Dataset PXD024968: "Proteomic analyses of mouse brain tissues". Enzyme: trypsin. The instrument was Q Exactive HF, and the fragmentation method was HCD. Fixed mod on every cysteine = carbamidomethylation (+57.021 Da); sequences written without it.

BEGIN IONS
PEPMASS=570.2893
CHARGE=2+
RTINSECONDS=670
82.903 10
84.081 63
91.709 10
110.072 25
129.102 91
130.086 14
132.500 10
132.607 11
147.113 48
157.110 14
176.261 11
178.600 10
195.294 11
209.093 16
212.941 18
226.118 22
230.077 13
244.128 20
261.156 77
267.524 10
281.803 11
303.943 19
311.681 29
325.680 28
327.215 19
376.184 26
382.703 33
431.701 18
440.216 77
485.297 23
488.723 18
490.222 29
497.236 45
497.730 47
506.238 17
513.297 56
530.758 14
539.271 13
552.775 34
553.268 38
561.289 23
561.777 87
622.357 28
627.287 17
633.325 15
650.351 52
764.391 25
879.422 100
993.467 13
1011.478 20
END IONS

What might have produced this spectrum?
RGIWHNDNK
Assignment confidence: 99%

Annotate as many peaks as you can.
84.081 (K-17 immonium); 110.072 (H immonium); 129.102 (y1-18); 130.086 (y1-17); 147.113 (y1); 230.077 (internal-ND); 244.128 (y2-17); 261.156 (y2); 325.680 (b5^2); 327.215 (b3); 376.184 (y3); 382.703 (b6^2); 431.701 (b7-17^2); 440.216 (b7^2); 485.297 (a4); 488.723 (b8-17^2); 490.222 (y4); 497.236 (b8^2); 513.297 (b4); 561.289 (precursor-18^2); 561.777 (precursor-17^2); 622.357 (a5); 627.287 (y5); 633.325 (b5-17); 650.351 (b5); 764.391 (b6); 879.422 (b7); 993.467 (b8)